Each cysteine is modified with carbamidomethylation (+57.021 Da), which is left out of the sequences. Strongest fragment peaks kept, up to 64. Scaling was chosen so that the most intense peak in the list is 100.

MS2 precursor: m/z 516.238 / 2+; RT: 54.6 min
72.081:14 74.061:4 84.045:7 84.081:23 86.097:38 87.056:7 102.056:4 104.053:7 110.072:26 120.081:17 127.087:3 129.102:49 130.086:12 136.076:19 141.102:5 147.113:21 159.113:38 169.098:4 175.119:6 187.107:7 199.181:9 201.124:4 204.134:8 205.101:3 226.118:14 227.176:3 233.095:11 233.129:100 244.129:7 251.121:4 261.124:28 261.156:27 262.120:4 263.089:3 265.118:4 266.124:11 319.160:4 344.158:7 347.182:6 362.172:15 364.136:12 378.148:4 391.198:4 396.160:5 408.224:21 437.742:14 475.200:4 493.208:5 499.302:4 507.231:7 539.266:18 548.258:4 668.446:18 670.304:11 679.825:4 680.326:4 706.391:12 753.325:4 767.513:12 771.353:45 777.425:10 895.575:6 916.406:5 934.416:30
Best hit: PYTMMFNK [confident, 99%]
Mods: none
Calculated monoisotopic mass: 1030.4616 Da
Matched intensity: 64%
Cleavages seen: 7 of 7
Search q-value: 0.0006
Observed mass: 1030.461 Da
Stretches of unproven order: none
Fragment matches: 74.061 (Imm-T), 84.081 (Imm-K-NH3), 87.056 (Imm-N), 104.053 (Imm-M), 120.081 (Imm-F), 129.102 (y1-H2O+), 130.086 (y1-NH3+), 136.076 (Imm-Y), 147.113 (y1+), 205.101 (int(TM-CO)), 233.095 (int(TM)), 233.129 (a2+), 244.129 (y2-NH3+), 261.124 (b2+), 261.156 (y2+), 262.120 (int(FN)), 263.089 (int(MM)), 265.118 (int(YT)), 344.158 (b3-H2O+), 362.172 (b3+), 364.136 (int(TMM)), 378.148 (int(YTM-H2O)), 391.198 (y3-NH3+), 396.160 (int(YTM)), 408.224 (y3+), 475.200 (b4-H2O+), 493.208 (b4+), 507.231 (prec-H2O++), 539.266 (y4+), 670.304 (y5+), 771.353 (y6+), 916.406 (y7-H2O+), 934.416 (y7+)

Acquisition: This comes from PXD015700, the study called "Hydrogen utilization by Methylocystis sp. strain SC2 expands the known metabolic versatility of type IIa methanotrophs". organism=Methylocystis hydrogenophila. Conditions of this sample: strain: SC2; material: cells. Proteolysis was carried out with trypsin. Tandem mass spectra were obtained on Q Exactive.